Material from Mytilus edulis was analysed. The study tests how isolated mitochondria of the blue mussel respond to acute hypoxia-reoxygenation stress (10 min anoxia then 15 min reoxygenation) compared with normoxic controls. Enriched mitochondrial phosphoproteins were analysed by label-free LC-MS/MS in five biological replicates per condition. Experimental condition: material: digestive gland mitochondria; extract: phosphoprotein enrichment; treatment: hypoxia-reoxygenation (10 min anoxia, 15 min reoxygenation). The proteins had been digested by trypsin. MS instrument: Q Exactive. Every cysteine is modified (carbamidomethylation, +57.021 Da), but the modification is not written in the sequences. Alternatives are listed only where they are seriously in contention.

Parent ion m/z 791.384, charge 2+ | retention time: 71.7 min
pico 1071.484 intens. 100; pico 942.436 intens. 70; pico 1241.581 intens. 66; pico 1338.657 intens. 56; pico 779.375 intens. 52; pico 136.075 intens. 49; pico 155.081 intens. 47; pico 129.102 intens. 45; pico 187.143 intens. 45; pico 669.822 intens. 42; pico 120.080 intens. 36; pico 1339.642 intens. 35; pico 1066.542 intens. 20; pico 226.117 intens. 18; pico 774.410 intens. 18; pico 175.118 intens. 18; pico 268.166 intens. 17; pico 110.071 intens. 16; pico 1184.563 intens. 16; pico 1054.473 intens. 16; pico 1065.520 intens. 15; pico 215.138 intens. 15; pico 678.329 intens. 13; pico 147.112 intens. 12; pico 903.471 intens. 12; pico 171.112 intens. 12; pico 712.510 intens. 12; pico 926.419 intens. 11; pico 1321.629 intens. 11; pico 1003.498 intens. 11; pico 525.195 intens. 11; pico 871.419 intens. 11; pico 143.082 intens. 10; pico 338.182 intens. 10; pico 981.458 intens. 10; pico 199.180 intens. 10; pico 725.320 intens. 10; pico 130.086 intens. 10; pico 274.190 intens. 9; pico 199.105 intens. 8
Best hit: AATPGLEYTNNFQR
Confidence: 99%
Calculated monoisotopic mass: 1580.7583 Da | Intensity explained: 64% | Bonds covered: 9 of 13 | From protein: Protein kinase domain-containing protein (MEDL_19092, A0A8S3R7J2) | Protein positions: 272-285
Assignments: [(120.08, "Imm-F"), (136.08, "Imm-Y"), (143.08, "b2+"), (155.08, "PG internal"), (171.11, "GL internal"), (175.12, "y1+"), (199.11, "TP internal"), (226.12, "b3-H2O+"), (268.17, "PGL internal"), (669.82, "y11++"), (678.33, "y5+"), (779.38, "y6+"), (942.44, "y7+"), (1071.48, "y8+"), (1184.56, "y9+"), (1241.58, "y10+"), (1321.63, "y11-NH3+"), (1338.66, "y11+")]